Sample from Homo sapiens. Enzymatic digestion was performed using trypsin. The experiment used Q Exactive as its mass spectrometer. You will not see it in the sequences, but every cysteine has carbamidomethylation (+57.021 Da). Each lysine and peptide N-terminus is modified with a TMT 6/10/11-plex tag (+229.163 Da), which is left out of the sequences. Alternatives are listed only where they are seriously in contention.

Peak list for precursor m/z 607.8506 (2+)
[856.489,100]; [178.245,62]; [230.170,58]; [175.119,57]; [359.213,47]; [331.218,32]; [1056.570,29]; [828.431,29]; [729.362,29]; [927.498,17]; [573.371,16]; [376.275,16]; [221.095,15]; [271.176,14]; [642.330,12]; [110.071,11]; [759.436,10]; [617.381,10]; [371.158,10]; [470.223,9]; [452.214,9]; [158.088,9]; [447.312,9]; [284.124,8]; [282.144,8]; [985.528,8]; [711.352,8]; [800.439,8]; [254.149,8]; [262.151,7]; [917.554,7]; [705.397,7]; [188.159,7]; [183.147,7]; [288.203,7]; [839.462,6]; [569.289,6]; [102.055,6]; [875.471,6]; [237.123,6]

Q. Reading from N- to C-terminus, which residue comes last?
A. Arginine (R)

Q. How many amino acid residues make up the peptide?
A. 9 residues.

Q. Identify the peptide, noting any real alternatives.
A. EPGESVVIR
Match probability: 0.99

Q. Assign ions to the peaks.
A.
  175.12 y1
  288.20 y2
  573.37 y5
  759.44 y7
  856.49 y8
  359.21 b1
  642.33 b4
  729.36 b5
  828.43 b6
  927.50 b7
  271.18 y2-17
  839.46 y8-17
  711.35 b5-18
  331.22 a1
  800.44 a6
  284.12 int(PGE)
  371.16 int(PGES)
  470.22 int(PGESV)
  569.29 int(PGESVV)
  102.06 E immonium
  230.17 tag ion

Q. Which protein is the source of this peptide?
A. FRAS1-related extracellular matrix protein 2 (FREM2, Q5SZK8), residues 2265 to 2273.

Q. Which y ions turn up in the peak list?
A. y1, y2, y5, y7 and y8.

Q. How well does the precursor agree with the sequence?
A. Against the calculated m/z of 607.8507, the error is -0.2 ppm.

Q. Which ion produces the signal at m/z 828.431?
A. Ion b6 is the peak at m/z 828.431: the first 6 residues (EPGESV), charge 1+.